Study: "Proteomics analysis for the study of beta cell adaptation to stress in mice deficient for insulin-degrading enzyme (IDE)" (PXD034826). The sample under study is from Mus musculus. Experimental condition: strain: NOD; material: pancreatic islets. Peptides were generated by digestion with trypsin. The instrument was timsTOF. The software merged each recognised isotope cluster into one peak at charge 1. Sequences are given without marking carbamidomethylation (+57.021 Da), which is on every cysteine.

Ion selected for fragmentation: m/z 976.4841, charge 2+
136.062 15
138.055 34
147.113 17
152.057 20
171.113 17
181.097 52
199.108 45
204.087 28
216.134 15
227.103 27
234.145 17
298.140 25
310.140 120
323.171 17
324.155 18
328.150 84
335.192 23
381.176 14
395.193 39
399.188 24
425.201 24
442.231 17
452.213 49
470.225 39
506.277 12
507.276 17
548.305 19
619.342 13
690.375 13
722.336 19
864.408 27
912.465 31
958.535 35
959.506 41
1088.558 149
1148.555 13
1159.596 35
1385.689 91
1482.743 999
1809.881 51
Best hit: AAPTEPPEAPEATAAGGVTSK, probability 99%
Precursor error: +0.1 ppm | Intensity explained: 88% | Cleavages seen: 11 of 20 | Protein match: Triokinase/FMN cyclase (Tkfc, Q8VC30) | Protein's organism: Mus musculus | Measured neutral mass: 1950.954 Da | Order taken from the database: P3-E5, P7-E8, P10-T13, G16-V18
Labelled peaks: {"y16": 1482.743, "y12": 1088.558, "int PTE-18": 310.140, "y15": 1385.689, "int PTE": 328.150, "int PT-18": 181.097, "y19": 1809.881, "b5-18": 452.213, "int PT": 199.108, "int PPEA": 395.193, "b5": 470.225, "y13": 1159.596, "int EP": 227.103, "b9": 864.408, "int PEA": 298.140, "int PTEP": 425.201, "int APTE": 399.188, "y3": 335.192, "y6": 548.305, "int EPP": 324.155, "int PT-28": 171.113, "y1": 147.113, "a5": 442.231, "b4-18": 323.171, "y2": 234.145, "y2-18": 216.134, "y7": 619.342, "y8": 690.375}